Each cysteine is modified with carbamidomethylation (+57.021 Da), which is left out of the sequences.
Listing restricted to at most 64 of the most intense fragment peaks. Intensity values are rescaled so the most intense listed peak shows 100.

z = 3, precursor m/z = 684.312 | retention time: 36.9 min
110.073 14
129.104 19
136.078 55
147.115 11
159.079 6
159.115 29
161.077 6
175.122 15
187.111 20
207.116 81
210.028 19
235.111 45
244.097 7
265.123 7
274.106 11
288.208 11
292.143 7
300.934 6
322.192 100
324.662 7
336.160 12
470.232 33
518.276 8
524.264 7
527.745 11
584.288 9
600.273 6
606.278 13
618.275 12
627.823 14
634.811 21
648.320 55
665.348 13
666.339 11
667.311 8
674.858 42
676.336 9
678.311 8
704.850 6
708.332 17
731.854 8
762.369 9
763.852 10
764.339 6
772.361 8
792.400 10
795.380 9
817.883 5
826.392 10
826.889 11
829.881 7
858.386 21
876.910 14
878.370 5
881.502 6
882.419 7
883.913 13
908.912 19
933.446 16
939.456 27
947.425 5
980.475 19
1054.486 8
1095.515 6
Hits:
  AYTGDQM(+15.99)TLDGPHPGGDFR - almost certain, 99%
Elemental formula: C87H127N25O31S
Matched intensity: 66%
Backbone bonds with an ion: 12 of 18
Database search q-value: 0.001
Neutral mass: 2049.914 Da
Termini: one end was not made by the enzyme
Order taken from the database: A1-Y2, G11-H13, P14-D17
Assignments: 322.192 -> y2; 207.116 -> a2; 648.320 -> y6; 136.078 -> imm Y; 235.111 -> b2; 470.232 -> y9^2; 939.456 -> y9; 634.811 -> y12^2; 858.386 -> y16^2; 908.912 -> y17^2; 708.332 -> y13^2; 933.446 -> b9-64; 175.122 -> y1; 876.910 -> y17-64^2; 110.073 -> imm H; 606.278 -> y17^3; 336.160 -> b3; 826.889 -> y16-64^2 M+1; 527.745 -> y10^2; 274.106 -> internal TGD; 763.852 -> y14-17^2; 826.392 -> y16-64^2; 676.336 -> y13-64^2; 584.288 -> y11^2; 1054.486 -> y10; 772.361 -> y14^2; 678.311 -> parent-18^3; 265.123 -> internal YT; 829.881 -> y15^2; 292.143 -> internal GPH; 324.662 -> y6^2; 244.097 -> internal DQ; 159.079 -> internal TG

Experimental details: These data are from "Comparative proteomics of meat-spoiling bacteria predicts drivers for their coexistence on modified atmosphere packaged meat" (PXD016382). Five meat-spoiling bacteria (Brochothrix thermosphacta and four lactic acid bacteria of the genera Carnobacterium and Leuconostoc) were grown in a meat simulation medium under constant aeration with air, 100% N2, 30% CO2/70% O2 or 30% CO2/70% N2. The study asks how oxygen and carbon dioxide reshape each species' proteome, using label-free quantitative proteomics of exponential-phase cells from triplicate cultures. Sample conditions: material: bacterial cells; medium: meat simulation medium; time: exponential growth phase. Digestion of the proteins employed trypsin. The instrument in this experiment was Q Exactive HF-X; ions were fragmented by HCD.